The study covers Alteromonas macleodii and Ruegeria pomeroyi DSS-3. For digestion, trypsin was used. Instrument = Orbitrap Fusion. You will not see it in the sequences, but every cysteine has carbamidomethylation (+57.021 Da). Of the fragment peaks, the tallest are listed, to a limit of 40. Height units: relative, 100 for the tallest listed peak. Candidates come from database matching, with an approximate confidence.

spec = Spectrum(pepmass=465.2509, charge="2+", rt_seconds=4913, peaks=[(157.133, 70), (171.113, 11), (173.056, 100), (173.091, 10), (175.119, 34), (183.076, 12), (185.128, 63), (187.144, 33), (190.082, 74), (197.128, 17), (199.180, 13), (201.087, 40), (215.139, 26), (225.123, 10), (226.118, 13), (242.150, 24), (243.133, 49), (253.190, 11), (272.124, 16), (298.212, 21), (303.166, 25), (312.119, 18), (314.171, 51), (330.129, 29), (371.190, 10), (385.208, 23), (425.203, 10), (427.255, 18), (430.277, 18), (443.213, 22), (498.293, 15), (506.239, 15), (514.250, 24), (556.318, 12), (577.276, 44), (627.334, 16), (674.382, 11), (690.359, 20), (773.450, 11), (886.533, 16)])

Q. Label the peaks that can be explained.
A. y2-NH3 at 173.056; y2 at 190.082; a2 at 157.133; b2 at 185.128; internal-IEA at 314.171; internal-EAE at 330.129; y3 at 303.166; internal-IEAE at 443.213; b3 at 298.212; b4 at 427.255; internal-EAE-H2O at 312.119; b6 at 627.334; b5 at 498.293; internal-AELG at 371.190

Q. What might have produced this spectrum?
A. ALIEAELGN
Certainty: 99%

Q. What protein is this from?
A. Thiol:disulfide interchange protein, DsbA family (SPO3446, Q5LMW6, Ruegeria pomeroyi), residues 214 to 222.

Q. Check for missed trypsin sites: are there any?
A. Missed cleavages: none.

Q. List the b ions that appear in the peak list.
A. b2, b3, b4, b5 and b6.

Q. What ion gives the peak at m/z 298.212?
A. The peak at m/z 298.212 comes from b3, that is, the first 3 residues (ALI), charge 1+.